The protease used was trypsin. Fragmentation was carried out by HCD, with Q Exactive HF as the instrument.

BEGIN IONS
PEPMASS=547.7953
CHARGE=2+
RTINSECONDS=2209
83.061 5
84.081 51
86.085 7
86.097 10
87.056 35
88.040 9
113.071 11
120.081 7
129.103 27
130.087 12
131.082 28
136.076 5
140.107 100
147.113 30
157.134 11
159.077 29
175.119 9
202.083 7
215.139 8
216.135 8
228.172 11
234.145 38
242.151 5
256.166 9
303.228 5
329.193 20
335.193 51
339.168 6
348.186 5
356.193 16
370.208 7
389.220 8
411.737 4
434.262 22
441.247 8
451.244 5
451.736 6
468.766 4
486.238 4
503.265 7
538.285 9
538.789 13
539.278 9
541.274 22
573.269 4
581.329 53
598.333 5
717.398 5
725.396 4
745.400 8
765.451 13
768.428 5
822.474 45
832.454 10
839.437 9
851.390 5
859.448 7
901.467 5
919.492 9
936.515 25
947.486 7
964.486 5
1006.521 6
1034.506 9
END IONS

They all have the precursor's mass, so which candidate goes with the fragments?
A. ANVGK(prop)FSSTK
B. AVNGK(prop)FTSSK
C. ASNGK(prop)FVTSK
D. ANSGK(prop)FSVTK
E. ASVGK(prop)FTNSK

The answer is C, ASNGK(prop)FVTSK. Matched b and y fragment ions: 2 for A, 2 for B, 11 for C, 6 for D and 6 for E.

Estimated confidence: fairly confident, 90%
Annotated peaks:
ion	m/z
y5	581.329
y3	335.193
imm. K-NH3	84.081
y7	822.474
y2	234.145
imm. N	87.056
y1	147.113
b2	159.077
a2	131.082
y1-H2O	129.103
y8	936.515
y4	434.262
internal NGK(prop)	356.193
y6	765.451
precursor-H2O(2+)	538.789
y1-NH3	130.087
y8-NH3	919.492
precursor-NH3(2+)	539.278
internal GK(prop)F	389.220
y2-H2O	216.135
imm. F	120.081
internal NGK(prop)F	503.265
internal SN	202.083
y9-NH3	1006.521
internal GK(prop)	242.151
y7(2+)	411.737
y8(2+)	468.766